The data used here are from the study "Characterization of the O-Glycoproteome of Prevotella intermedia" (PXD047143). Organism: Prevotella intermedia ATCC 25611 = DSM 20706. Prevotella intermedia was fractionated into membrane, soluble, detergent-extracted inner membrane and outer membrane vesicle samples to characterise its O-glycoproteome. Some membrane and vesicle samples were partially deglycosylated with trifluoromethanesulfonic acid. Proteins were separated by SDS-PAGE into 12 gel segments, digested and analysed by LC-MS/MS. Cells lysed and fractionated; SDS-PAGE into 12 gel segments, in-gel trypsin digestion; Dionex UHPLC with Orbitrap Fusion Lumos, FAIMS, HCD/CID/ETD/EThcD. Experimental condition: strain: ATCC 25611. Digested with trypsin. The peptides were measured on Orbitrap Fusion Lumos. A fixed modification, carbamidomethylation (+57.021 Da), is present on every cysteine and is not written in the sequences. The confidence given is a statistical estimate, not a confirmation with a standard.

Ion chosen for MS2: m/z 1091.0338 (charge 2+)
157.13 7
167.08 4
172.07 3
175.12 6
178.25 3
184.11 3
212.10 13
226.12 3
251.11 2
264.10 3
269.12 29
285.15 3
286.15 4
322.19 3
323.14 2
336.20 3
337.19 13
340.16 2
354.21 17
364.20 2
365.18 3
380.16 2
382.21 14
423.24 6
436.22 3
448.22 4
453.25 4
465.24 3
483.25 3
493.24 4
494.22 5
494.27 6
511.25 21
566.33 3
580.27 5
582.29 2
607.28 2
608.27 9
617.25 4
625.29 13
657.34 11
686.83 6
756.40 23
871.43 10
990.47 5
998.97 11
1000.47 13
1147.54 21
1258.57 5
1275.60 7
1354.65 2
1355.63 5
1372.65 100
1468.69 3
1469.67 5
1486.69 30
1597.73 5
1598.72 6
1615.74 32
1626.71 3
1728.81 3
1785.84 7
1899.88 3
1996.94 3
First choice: AIPNGIENPQFEDVYATFR, 0.99
Mods: none
Elemental formula: C99H145N25O31
Calculated monoisotopic mass: 2180.0538 Da
Precursor error: -0.4 ppm
Matched intensity: 82%
Bond coverage: 17 of 18
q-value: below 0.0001
Neutral mass: 2180.053 Da
Order not shown by the fragments: A1-I2
Fragment ions:
1372.65  y(11)
1615.74  y(13)
1486.69  y(12)
269.12  PNG internal
756.40  y(6)
1147.54  y(9)
511.25  PNGIE internal
382.21  IPNG internal
1000.47  y(8)
212.10  PN internal
625.29  PNGIEN internal
657.34  y(5)
998.97  y(17)++
871.43  y(7)
1785.84  y(15)
157.13  a(2)
1275.60  y(10)
494.27  y(4)
423.24  y(3)
1598.72  y(13)-NH3
686.83  y(11)++
175.12  y(1)
990.47  y(17)-NH3++
1469.67  y(12)-NH3
1597.73  y(13)-H2O
1258.57  y(10)-NH3
1355.63  y(11)-NH3
453.25  b(5)
617.25  PQFED internal
1996.94  y(17)
1899.88  y(16)
1728.81  y(14)
226.12  PQ internal
322.19  y(2)
285.15  NGI internal
566.33  b(6)
184.11  PN-CO internal
1468.69  y(12)-H2O
172.07  NG internal
436.22  b(5)-NH3
340.16  NPQ internal
1354.65  y(11)-H2O